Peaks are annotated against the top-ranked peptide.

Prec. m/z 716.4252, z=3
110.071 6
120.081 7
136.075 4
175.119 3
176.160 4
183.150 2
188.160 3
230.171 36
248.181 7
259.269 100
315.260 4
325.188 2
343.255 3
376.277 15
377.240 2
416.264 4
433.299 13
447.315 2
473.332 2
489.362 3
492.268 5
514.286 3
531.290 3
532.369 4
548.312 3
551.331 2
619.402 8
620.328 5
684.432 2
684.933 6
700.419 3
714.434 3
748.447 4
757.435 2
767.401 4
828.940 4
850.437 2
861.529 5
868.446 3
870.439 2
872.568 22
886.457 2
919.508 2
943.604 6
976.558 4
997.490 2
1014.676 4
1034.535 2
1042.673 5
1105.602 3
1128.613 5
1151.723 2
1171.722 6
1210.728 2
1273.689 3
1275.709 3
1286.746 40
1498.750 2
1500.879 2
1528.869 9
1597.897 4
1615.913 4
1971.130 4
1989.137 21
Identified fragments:
m/z 376.28: y1 +K(tmt)
m/z 433.30: y2 +G
m/z 532.37: y3 +V
m/z 619.40: y4 +S
m/z 748.45: y5 +E
m/z 861.53: y6 +L
m/z 976.56: y7 +D
m/z 1105.60: y8 +E
m/z 1275.71: y10 +AV
m/z 343.26: b1 +(tmt)-L
m/z 872.57: b4 +GK(tmt)D
m/z 943.60: b5 +A
m/z 1042.67: b6 +V
m/z 1171.72: b7 +E
m/z 1286.75: b8 +D
m/z 700.42: b9(2+) +L
m/z 1528.87: b10 +E
m/z 1615.91: b11 +S
m/z 1597.90: b11-H2O
m/z 315.26: a1
m/z 1014.68: a6
m/z 1500.88: a10
m/z 230.17: tag ion
Match: (tmt)-LGK(tmt)DAVEDLESVGK(tmt), probability 99%
Molecular formula: C86[13C]12H166N19[15N]3O30; Theoretical neutral mass: 2146.2454 Da; Error: +3.9 ppm; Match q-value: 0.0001; Protein: Dermcidin (DCD, P81605); Taxon: Homo sapiens; Neutral mass: 2146.254 Da; Residues whose order the peaks leave open: G2-D4

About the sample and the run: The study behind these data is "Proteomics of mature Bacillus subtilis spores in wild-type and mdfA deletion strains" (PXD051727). Sample from Bacillus subtilis PY79. Conditions of this sample: strain: PY79; material: mature spores; extract: high pH reversed-phase peptide fraction; fraction: 4. Enzyme: trypsin. What were the spectra measured on? Orbitrap Fusion.